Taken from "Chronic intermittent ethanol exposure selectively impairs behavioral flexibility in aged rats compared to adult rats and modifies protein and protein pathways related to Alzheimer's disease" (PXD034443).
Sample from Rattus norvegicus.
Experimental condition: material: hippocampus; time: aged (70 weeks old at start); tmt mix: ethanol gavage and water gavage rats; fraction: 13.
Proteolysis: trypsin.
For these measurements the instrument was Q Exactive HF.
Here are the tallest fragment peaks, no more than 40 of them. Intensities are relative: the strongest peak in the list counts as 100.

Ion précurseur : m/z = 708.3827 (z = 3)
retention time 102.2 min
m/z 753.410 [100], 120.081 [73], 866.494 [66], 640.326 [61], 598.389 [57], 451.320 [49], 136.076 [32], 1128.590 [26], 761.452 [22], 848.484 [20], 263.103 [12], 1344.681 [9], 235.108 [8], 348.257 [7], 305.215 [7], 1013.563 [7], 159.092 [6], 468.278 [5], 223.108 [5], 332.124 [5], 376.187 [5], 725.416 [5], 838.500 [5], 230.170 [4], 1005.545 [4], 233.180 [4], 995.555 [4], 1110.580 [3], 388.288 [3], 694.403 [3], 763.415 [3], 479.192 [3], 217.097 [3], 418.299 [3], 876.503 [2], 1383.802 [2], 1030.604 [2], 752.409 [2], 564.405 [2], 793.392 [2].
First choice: (tmtpro)-YGDIIFDFSYFK(tmtpro) [very strong]
Modifications: a TMTpro tag on the N-terminus and a TMTpro tag on K12
Chemical formula: C92[13C]14H149N15[15N]4O26
Monoisotopic mass: 2122.1272 Da
Matched intensity: 90%
Backbone bonds with an ion: 10 of 11
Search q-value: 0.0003
Species: Rattus norvegicus
Precursor neutral mass: 2122.126 Da
Residues whose order the peaks leave open: G2-D3
Peak identities:
451.32  y1 +K(tmtpro)
598.39  y2 +F
761.45  y3 +Y
848.48  y4 +S
995.56  y5 +F
1110.58  y6 +D
468.28  b1 +(tmtpro)-Y
640.33  b3 +GD
753.41  b4 +I
866.49  b5 +I
1013.56  b6 +F
1128.59  b7 +D
1344.68  b9-H2O
725.42  a4
838.50  a5
217.10  FS-H2O internal
235.11  FS internal
263.10  FD internal
376.19  IFD internal
120.08  immonium F
136.08  immonium Y
305.22  intact tag